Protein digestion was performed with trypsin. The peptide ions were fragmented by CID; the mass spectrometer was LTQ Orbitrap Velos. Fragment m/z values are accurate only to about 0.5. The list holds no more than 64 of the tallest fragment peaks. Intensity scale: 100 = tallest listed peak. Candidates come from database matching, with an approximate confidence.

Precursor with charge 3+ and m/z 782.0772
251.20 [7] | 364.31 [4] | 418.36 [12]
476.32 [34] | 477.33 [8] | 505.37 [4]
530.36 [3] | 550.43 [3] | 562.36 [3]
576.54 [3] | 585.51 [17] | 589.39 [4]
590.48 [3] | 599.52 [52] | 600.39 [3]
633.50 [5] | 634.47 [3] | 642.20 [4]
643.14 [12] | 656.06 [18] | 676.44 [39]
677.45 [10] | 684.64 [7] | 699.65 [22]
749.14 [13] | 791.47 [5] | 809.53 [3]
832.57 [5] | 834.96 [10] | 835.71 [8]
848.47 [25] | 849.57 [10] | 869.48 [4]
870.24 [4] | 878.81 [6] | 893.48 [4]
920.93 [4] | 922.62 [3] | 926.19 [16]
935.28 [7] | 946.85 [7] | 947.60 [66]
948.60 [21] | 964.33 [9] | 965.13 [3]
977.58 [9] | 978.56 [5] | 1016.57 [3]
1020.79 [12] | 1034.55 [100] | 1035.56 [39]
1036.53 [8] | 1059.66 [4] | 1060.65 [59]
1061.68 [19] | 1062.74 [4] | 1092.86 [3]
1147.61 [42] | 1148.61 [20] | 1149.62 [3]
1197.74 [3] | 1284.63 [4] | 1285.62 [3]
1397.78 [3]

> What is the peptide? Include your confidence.
[iTRAQ8plex]-LSGAQADLHIGEGDSIPFGR, probability 99%

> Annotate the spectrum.
y10 (1034.55) | b7 (947.60) | b8 (1060.65) | b9^2 (599.52) | y11 (1147.61) | y10 iso1 (1035.56) | y6 (676.44) | y4 (476.32) | y8 (848.47) | y13^2 (699.65) | b7 iso1 (948.60) | y11 iso1 (1148.61) | b8 iso1 (1061.68) | b10^2 (656.06) | b16-H2O^2 (926.19) | b12^2 (749.14) | b1 (418.36) | y12^2 or y19^3 (643.14) | y8 iso1 (849.57) | b14^2 (834.96) | y6 iso1 (677.45) | y19^2 (964.33) | y9 (977.58) | b16^2 (935.28) | b11^2 (684.64) | y9 iso1 (978.56) | y7 (791.47) | b4 (633.50) | b6 (832.57) | b2 (505.37) | y12 (1284.63) | b15-H2O^2 (869.48) | y5 (589.39) | y12 iso1 (1285.62) | y10-H2O (1016.57) | b9 (1197.74) | b3 (562.36) | y13 (1397.78) | b4 iso1 (634.47)

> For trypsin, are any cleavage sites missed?
No missed cleavages.

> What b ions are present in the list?
b1, b2, b3, b4, b6, b7, b8, b9, b10, b11, b12, b14 and b16.

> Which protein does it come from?
Persulfide dioxygenase ETHE1, mitochondrial (Ethe1, A6J903, Rattus norvegicus), residues 105 to 124.